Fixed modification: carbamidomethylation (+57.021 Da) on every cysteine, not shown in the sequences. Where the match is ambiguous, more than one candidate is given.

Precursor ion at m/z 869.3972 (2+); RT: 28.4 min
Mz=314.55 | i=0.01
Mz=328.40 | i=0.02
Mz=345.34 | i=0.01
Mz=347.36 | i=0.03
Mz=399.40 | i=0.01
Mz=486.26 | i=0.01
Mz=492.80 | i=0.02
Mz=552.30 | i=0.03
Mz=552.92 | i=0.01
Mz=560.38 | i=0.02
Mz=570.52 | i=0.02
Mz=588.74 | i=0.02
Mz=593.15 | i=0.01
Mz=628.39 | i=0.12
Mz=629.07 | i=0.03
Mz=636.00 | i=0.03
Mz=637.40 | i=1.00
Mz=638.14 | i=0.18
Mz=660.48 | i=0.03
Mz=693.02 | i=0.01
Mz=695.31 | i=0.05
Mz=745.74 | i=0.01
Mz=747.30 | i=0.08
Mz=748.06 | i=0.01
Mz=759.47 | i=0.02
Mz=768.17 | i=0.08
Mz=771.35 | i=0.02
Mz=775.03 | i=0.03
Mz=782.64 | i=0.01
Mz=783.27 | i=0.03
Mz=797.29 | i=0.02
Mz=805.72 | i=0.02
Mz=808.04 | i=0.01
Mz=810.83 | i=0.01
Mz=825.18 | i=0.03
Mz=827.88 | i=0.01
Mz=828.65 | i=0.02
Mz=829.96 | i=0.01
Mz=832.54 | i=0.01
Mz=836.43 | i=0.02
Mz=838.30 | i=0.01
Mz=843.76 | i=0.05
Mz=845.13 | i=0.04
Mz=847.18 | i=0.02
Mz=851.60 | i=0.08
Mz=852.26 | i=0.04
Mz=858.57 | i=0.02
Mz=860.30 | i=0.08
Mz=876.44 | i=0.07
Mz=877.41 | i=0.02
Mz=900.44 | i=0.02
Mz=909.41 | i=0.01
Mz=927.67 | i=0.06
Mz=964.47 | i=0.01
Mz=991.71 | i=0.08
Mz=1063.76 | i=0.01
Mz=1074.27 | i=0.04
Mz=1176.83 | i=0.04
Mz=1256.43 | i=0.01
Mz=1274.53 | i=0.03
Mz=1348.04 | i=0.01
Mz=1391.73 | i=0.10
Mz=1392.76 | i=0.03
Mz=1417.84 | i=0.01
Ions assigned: y11(2+) at 637.40, y11-H2O(2+) at 628.39, b12 at 1391.73, b7 at 747.30, prec-H2O(2+) at 860.30, y8 at 991.71, y7 at 876.44, y10 at 1176.83, b12 isotope at 1392.76, y3 at 347.36, y13-H2O(2+) at 759.47, y7 isotope at 877.41
Matches:
- SDFDPGQDTYQHPPK[Label:13C(6)] (prob. 99%)
Modified residues: a heavy SILAC label on K15
Monoisotopic mass: 1736.7738 Da
Precursor mass error: +3.5 ppm
Bond coverage: 5 of 14
Observed mass: 1736.780 Da
Stretches of unproven order: S1-D4, G6-Q7, T9-H12, P13-K15

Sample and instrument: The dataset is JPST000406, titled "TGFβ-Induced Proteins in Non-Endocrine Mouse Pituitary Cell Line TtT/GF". Sample from Mus musculus. Digestion of the proteins employed trypsin. Instrument = LTQ Orbitrap. The fragment scans are low resolution (about ±0.5 m/z).